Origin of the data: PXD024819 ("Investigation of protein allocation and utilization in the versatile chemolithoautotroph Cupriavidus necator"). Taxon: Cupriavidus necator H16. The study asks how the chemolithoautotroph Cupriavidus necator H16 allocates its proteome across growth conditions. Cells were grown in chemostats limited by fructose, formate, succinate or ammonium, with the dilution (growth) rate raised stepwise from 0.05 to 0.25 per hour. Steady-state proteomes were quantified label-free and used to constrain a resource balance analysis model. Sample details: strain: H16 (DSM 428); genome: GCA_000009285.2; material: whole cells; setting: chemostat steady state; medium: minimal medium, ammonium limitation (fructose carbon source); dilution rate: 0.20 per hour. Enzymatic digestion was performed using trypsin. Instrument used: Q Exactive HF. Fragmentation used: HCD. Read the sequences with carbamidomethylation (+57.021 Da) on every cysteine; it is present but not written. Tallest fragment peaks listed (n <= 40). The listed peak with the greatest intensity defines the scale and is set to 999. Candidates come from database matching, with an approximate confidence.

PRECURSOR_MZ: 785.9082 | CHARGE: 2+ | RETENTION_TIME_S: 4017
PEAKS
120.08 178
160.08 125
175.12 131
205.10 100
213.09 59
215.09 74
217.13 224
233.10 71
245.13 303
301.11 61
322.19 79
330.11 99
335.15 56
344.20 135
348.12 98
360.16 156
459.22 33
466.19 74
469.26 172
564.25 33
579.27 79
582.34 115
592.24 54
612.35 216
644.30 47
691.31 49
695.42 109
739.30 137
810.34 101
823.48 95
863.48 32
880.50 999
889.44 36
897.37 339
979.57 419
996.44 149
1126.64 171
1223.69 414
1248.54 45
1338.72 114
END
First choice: MTDPFVGQLIFFR
Certainty: 99%
Other possibilities: none in contention
Chemical formula: C75H111N17O18S | Calculated monoisotopic mass: 1569.8014 Da | Explained intensity: 79% | Taxon: Cupriavidus necator | Residues whose order the peaks leave open: M1-T2
Ion assignments:
imm F: 120.08
y1: 175.12
a2: 205.10
internal DP: 213.09
b2-18: 215.09
internal PF-28: 217.13
b2: 233.10
internal PF: 245.13
y2: 322.19
b3-18: 330.11
internal PFV: 344.20
b3: 348.12
internal DPF: 360.16
internal DPFV: 459.22
y3: 469.26
a5: 564.25
y4: 582.34
b5: 592.24
y10(2+): 612.35
b6: 691.31
y5: 695.42
y6: 823.48
y7-17: 863.48
y7: 880.50
y8: 979.57
y9: 1126.64
y10: 1223.69
y11: 1338.72